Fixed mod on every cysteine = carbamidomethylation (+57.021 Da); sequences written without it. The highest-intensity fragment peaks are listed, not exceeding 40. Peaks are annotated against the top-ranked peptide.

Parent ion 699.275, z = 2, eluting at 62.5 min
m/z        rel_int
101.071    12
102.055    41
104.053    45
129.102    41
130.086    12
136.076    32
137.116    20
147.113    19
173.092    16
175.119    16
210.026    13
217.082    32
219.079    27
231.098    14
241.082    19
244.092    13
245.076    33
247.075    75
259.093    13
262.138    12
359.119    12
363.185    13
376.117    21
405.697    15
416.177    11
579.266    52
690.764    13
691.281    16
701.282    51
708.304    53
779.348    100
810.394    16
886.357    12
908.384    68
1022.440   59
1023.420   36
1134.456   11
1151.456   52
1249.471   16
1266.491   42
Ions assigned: 102.055 is imm(E), 104.053 is imm(M), 129.102 is y1-H2O, 130.086 is y1-NH3, 147.113 is y1, 217.082 is internal ES, 219.079 is a2, 231.098 is internal ET, 244.092 is internal EN, 245.076 is internal DE, 247.075 is b2, 262.138 is y2, 359.119 is internal DEN, 363.185 is y3, 376.117 is b3, 579.266 is y5, 690.764 is prec-NH3²⁺, 691.281 is y6-NH3, 708.304 is y6, 779.348 is y7, 908.384 is y8, 1022.440 is y9, 1134.456 is y10-NH3, 1151.456 is y10, 1249.471 is y11-NH3, 1266.491 is y11
Candidate sequences:
- MDENEAESETDK, 99%
Modified residues: none; Chemical formula: C53H84N14O28S; Theoretical neutral mass: 1396.5300 Da; Share of listed intensity explained: 76%; Bonds covered: 10 of 11; From protein: Golgi membrane protein 1 (GOLM1, Q8NBJ4); Position in protein: 353-364; Species: Homo sapiens; Residues the ladder does not order: S8-E9

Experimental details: The sample under study is from Homo sapiens. The method of fragmentation was HCD.